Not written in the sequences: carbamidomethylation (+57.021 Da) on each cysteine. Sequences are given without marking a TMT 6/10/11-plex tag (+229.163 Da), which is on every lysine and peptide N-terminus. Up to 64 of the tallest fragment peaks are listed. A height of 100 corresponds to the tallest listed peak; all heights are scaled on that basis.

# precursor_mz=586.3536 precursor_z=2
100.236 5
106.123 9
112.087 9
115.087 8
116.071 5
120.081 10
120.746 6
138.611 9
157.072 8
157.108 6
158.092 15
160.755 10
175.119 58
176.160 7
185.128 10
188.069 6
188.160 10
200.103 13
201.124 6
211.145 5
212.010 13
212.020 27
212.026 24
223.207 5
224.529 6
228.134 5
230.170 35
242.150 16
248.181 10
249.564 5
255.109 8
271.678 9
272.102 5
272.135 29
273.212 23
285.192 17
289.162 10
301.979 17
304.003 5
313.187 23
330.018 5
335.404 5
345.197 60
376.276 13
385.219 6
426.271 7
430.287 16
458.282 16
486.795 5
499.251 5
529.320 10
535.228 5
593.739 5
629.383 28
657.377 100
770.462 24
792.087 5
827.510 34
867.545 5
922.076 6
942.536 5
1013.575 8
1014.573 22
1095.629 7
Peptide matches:
1. DLAGALINR (confidence 99%)
Modified residues: only the fixed ones; Molecular formula: C48[13C]4H91N14[15N]O15; Share of listed intensity explained: 58%; Bonds covered: 7 of 8; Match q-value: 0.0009; Source protein: LD11307p (Dmel\CG8545, A1Z909); Order not shown by the fragments: G4-A5
Peak annotations:
100.236 5 = ?
106.123 9 = ?
112.087 9 = immonium R-17
115.087 8 = ?
116.071 5 = ?
120.081 10 = ?
120.746 6 = ?
138.611 9 = ?
157.072 8 = ?
157.108 6 = y1-18
158.092 15 = y1-17
160.755 10 = ?
175.119 58 = y1
176.160 7 = ?
185.128 10 = int LA
188.069 6 = ?
188.160 10 = ?
200.103 13 = int AGA
201.124 6 = ?
211.145 5 = ?
212.010 13 = ?
212.020 27 = ?
212.026 24 = ?
223.207 5 = ?
224.529 6 = ?
228.134 5 = int IN
230.170 35 = whole tag
242.150 16 = int LAG
248.181 10 = ?
249.564 5 = ?
255.109 8 = ?
271.678 9 = ?
272.102 5 = ?
272.135 29 = y2-17
273.212 23 = ?
285.192 17 = ?
289.162 10 = y2
301.979 17 = ?
304.003 5 = ?
313.187 23 = int LAGA
330.018 5 = ?
335.404 5 = ?
345.197 60 = b1
376.276 13 = ?
385.219 6 = y3-17
426.271 7 = ?
430.287 16 = a2
458.282 16 = b2
486.795 5 = ?
499.251 5 = ?
529.320 10 = b3
535.228 5 = ?
593.739 5 = ?
629.383 28 = a5
657.377 100 = b5
770.462 24 = b6
792.087 5 = ?
827.510 34 = y8
867.545 5 = ?
922.076 6 = ?
942.536 5 = ?
1013.575 8 = ?
1014.573 22 = ?
1095.629 7 = ?

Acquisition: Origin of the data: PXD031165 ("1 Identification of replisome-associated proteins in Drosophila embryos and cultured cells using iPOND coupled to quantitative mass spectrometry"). Source organism: Drosophila melanogaster. Sample details: material: whole embryos; time: 3-5 h after egg laying (post-MZT); extract: iPOND streptavidin pull-down of EdU-labelled nascent chromatin; multiplexed conditions: EdU pulse and thymidine chase replicates. Digestion of the proteins employed trypsin. Dissociation method: HCD.